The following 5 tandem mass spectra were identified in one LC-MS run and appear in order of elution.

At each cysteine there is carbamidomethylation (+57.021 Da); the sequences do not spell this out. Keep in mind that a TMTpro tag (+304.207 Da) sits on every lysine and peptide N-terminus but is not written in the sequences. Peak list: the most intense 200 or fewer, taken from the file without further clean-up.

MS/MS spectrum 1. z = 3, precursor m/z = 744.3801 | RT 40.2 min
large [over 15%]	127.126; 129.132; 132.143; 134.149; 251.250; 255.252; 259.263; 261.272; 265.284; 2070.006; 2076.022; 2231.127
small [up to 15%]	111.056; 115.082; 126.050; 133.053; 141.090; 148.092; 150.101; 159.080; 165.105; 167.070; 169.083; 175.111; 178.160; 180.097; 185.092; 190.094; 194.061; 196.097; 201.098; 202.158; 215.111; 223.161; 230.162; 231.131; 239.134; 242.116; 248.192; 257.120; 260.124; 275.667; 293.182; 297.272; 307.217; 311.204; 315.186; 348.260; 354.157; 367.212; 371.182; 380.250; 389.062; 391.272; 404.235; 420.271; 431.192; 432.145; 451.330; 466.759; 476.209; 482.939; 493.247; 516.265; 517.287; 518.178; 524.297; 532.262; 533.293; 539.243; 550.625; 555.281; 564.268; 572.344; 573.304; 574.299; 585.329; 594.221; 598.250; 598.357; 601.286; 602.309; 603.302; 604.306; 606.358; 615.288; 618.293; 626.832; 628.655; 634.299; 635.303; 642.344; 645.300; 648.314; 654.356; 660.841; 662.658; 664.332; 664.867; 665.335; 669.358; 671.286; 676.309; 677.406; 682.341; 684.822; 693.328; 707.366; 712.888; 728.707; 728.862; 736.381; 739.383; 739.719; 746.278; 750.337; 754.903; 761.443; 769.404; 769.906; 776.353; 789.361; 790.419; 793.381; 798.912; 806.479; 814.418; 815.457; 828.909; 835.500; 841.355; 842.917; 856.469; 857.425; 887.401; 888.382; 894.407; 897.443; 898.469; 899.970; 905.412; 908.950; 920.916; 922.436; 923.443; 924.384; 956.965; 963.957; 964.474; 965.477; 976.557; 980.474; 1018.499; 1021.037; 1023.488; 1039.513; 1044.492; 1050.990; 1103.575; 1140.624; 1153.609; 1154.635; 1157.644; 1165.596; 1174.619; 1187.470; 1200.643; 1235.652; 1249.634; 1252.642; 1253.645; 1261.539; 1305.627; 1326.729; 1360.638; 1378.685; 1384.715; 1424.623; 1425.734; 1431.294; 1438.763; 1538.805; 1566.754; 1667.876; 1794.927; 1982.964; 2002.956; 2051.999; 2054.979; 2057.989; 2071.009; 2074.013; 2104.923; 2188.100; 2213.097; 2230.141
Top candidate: NNCPDKTSAAAGSSSR
Estimated probability: 0.90
Could also be: n/a
Modifications: only the fixed ones; Elemental formula: C77[13C]14H153N25[15N]4O33S; Precursor error: -3.3 ppm; Bond coverage: 8 of 15; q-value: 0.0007
Ions assigned: 127.13 tag reporter, 129.13 tag reporter, 132.14 tag reporter, 134.15 tag reporter, 476.21 y(5)-NH3+, 516.27 b(2)-NH3+, 533.29 b(2)+, 564.27 y(6)+, 618.29 y(7)-NH3+, 660.84 b(6)-NH3++, 669.36 b(6)++, 676.31 b(3)-NH3+, 693.33 b(3)+, 769.91 y(13)++, 776.35 y(9)-NH3+, 790.42 b(9)-NH3++, 793.38 y(9)+, 798.91 b(9)++, 887.40 b(5)-H2O+, 888.38 b(5)-NH3+, 898.47 b(12)++, 905.41 b(5)+, 1326.73 y(11)+, 1438.76 b(7)+, 1538.81 y(13)+, 1667.88 b(10)+, 2231.13 precursor+

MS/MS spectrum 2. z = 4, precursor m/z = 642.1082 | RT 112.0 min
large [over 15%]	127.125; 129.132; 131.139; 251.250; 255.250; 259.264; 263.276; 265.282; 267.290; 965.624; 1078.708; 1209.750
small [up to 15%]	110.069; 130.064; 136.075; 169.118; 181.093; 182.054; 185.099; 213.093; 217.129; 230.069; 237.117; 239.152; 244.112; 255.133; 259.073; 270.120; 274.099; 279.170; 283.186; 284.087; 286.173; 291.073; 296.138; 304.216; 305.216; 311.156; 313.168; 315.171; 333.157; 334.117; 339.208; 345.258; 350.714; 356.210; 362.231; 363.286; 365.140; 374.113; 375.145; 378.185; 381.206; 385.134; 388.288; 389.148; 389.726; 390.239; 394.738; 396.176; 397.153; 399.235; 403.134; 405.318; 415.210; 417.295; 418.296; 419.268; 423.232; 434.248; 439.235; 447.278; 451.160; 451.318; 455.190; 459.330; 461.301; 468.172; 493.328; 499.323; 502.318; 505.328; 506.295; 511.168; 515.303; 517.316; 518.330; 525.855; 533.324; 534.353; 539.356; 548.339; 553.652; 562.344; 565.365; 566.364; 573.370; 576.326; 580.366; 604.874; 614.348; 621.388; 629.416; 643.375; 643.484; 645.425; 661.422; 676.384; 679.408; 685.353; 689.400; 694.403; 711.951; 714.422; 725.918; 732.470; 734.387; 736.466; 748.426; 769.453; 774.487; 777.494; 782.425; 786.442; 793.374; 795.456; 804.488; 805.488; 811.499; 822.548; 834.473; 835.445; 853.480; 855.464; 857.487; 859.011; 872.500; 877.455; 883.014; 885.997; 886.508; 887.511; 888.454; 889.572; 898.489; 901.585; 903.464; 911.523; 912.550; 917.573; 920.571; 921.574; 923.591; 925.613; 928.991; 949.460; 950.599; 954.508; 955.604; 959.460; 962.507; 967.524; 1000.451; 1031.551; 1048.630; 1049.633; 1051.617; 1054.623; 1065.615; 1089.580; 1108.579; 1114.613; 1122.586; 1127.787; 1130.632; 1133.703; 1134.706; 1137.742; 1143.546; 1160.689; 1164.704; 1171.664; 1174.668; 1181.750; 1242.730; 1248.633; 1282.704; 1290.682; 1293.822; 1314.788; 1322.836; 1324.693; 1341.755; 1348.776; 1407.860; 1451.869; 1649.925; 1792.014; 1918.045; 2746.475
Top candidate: IDKLMIEM(+15.99)DGTENK
Estimated probability: 0.99
Could also be: n/a
Modifications: oxidation on M8; Elemental formula: C92[13C]21H192N20[15N]6O35S2; Precursor error: +1.0 ppm; Bond coverage: 11 of 13; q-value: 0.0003
Ions assigned: 127.13 tag reporter, 129.13 tag reporter, 131.14 tag reporter, 283.19 y(2)++, 305.22 tag ion, 418.30 b(1)+, 451.32 y(1)+, 505.33 a(2)+, 533.32 b(2)+, 548.34 y(2)-NH3+, 565.37 y(2)+, 566.36 y(2)+ isotope, 694.40 y(3)+, 795.46 y(4)+, 835.45 y(5)-NH3+, 965.62 b(3)+, 1078.71 b(4)+, 1181.75 a(5)+, 1209.75 b(5)+, 1322.84 b(6)+, 1451.87 b(7)+

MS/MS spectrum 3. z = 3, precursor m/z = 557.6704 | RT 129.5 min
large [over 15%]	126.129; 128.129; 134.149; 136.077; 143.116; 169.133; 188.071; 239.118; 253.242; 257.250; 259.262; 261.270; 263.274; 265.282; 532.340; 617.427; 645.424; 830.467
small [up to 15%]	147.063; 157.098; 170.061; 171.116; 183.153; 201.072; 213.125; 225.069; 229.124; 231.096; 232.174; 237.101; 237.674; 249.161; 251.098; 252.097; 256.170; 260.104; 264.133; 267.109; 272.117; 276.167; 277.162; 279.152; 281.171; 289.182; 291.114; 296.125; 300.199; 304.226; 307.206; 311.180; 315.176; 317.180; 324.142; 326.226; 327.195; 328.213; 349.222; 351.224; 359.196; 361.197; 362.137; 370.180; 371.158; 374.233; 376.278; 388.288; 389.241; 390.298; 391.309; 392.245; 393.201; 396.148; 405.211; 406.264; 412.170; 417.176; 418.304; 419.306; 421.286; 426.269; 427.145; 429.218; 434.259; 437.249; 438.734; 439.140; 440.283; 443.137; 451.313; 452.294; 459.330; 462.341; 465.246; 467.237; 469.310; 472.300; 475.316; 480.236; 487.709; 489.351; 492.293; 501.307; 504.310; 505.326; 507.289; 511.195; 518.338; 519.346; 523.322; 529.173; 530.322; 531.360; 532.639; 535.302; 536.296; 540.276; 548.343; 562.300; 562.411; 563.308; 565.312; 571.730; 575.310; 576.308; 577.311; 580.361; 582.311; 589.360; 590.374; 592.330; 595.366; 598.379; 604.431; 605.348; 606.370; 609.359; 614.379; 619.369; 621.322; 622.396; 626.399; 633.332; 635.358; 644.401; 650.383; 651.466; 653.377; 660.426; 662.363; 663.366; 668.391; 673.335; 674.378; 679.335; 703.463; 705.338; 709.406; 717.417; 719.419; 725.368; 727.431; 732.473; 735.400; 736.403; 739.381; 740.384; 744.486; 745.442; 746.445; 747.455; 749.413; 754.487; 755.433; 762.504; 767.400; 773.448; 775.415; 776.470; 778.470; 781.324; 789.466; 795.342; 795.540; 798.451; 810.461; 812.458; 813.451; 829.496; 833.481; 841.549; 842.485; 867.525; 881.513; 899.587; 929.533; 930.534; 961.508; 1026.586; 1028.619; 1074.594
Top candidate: LGGIPVGVVAVETR
Estimated probability: 0.90
Could also be: n/a
Modifications: only the fixed ones; Elemental formula: C69[13C]7H132N18[15N]2O21; Precursor error: -9.4 ppm; Bond coverage: 11 of 13; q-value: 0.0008
Ions assigned: 126.13 tag reporter, 128.13 tag reporter, 134.15 tag reporter, 276.17 y(2)+, 279.15 y(5)-H2O++, 390.30 a(1)+, 405.21 y(3)+, 418.30 b(1)+, 419.31 b(1)+ isotope, 475.32 b(2)+, 532.34 b(3)+, 575.31 y(5)+, 576.31 y(5)+ isotope, 577.31 y(5)+ 2nd isotope, 617.43 a(4)+, 645.42 b(4)+, 674.38 y(6)+, 755.43 y(7)-H2O+, 773.45 y(7)+, 812.46 y(8)-H2O+, 813.45 y(8)-NH3+, 830.47 y(8)+, 841.55 b(6)+, 929.53 y(9)+, 930.53 y(9)+ isotope, 1026.59 y(10)+

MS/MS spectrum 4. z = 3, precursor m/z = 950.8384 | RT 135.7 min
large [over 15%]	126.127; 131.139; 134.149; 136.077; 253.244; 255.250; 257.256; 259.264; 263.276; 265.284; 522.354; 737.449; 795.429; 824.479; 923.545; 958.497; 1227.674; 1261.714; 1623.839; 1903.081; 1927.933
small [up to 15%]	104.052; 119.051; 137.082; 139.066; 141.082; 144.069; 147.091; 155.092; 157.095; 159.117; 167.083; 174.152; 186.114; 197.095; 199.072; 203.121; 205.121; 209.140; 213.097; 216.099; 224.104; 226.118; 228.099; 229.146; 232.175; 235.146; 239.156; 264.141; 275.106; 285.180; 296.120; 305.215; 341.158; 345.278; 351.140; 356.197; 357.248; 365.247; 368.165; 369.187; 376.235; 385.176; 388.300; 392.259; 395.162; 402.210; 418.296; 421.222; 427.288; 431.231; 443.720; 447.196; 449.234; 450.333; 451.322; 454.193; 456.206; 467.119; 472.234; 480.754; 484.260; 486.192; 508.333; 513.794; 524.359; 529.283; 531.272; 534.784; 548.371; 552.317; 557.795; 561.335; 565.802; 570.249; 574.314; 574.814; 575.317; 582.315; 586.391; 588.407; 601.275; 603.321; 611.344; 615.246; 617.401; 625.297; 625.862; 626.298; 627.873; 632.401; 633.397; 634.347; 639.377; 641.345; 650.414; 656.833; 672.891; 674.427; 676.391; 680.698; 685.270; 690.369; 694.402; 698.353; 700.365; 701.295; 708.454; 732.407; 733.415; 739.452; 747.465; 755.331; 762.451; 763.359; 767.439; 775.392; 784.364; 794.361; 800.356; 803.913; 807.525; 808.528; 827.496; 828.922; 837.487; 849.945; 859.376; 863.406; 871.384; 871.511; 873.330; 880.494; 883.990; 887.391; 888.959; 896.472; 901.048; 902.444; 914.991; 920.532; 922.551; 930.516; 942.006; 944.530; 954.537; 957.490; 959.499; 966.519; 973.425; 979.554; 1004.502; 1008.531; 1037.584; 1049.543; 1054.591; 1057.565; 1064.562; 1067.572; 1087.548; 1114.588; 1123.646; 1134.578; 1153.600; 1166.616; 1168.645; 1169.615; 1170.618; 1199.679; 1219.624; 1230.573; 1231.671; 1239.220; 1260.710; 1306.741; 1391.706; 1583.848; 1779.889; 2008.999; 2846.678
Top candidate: NYGGVYVGLPSEAANMVSSQAK
Estimated probability: 0.99
Could also be: n/a
Modifications: only the fixed ones; Elemental formula: C113[13C]14H202N28[15N]4O39S; Precursor error: +1.9 ppm; Bond coverage: 14 of 21; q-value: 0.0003
Ions assigned: 104.05 Imm-M, 126.13 tag reporter, 131.14 tag reporter, 134.15 tag reporter, 136.08 Imm-Y, 137.08 Imm-Y isotope, 305.22 tag ion, 451.32 y(1)+, 456.21 int PSEAA, 522.35 y(2)+, 570.25 int PSEAAN, 582.32 b(2)+, 611.34 a(3)+, 632.40 y(3)-H2O+, 633.40 y(3)-NH3+, 650.41 y(3)+, 737.45 y(4)+, 767.44 a(5)+, 795.43 b(5)+, 803.91 y(13)-NH3++, 824.48 y(5)+, 888.96 y(15)-NH3++, 923.55 y(6)+, 958.50 b(6)+, 959.50 b(6)+ isotope, 1054.59 y(7)+, 1057.57 b(7)+, 1114.59 b(8)+, 1168.65 y(8)+, 1199.68 a(9)+, 1227.67 b(9)+, 1623.84 y(13)+, 1779.89 b(15)-NH3+, 1927.93 b(16)+, 2009.00 b(17)-H2O+

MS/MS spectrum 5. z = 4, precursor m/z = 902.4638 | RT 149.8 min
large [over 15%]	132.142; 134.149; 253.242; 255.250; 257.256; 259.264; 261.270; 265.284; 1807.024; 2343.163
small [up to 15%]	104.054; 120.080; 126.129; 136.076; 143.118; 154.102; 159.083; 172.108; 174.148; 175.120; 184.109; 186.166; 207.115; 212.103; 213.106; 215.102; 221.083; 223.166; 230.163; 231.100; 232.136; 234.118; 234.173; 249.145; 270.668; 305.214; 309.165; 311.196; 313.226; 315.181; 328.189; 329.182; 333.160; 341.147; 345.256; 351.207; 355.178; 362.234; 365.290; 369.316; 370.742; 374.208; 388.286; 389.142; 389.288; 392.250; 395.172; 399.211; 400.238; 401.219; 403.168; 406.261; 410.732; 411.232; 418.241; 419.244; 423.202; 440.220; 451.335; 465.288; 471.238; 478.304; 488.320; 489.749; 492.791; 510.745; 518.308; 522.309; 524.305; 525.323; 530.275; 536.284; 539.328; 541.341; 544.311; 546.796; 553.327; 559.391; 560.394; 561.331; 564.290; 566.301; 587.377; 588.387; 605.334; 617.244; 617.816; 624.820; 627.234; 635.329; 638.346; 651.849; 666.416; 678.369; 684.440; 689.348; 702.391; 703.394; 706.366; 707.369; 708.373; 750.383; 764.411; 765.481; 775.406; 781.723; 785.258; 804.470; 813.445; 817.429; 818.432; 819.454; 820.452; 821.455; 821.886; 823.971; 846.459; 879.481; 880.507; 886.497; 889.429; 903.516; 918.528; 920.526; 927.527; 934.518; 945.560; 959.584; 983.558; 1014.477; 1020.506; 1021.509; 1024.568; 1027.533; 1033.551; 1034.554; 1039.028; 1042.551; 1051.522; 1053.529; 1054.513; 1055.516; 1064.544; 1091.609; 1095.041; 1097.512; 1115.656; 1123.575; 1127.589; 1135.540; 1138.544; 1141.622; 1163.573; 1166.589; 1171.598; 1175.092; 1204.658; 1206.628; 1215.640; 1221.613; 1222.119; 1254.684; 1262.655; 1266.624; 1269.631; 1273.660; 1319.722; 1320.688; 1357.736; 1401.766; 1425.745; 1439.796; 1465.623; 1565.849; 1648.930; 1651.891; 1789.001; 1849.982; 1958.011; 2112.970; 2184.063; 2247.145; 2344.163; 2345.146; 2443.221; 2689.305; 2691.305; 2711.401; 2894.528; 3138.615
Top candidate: SGDAAIVDMVPGKPMYVESFSDYPPLGR
Estimated probability: 0.90
Could also be: n/a
Modifications: only the fixed ones; Elemental formula: C150[13C]14H254N34[15N]4O48S2; Precursor error: -3.7 ppm; Bond coverage: 17 of 27; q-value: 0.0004
Ions assigned: 104.05 Imm-M, 120.08 Imm-F, 126.13 tag reporter, 132.14 tag reporter, 134.15 tag reporter, 136.08 Imm-Y, 175.12 y(1)+, 232.14 y(2)+, 305.21 tag ion, 392.25 b(1)+, 522.31 y(5)-NH3+, 539.33 y(5)+, 564.29 b(3)+, 635.33 b(4)+, 678.37 a(5)+, 702.39 y(6)+, 706.37 b(5)+, 707.37 b(5)+ isotope, 817.43 y(7)+, 818.43 y(7)+ isotope, 819.45 b(6)+, 820.45 b(6)+ isotope, 821.46 b(6)+ 2nd isotope, 821.89 y(14)-H2O++, 918.53 b(7)+, 1033.55 b(8)+, 1051.52 y(9)+, 1053.53 y(26)+++, 1138.54 y(10)+, 1163.57 y(18)-H2O++, 1222.12 y(19)++, 2247.15 y(17)+, 2443.22 y(19)+, 2689.31 y(21)+

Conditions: Biological source: Cricetulus griseus. Sample details: run type: fraction series; strain: CHO-K1 GS; material: cells; extract: tryptic peptides, high pH reversed-phase fraction; fraction: fraction 3. The protease used was trypsin. Measured on timsTOF Pro.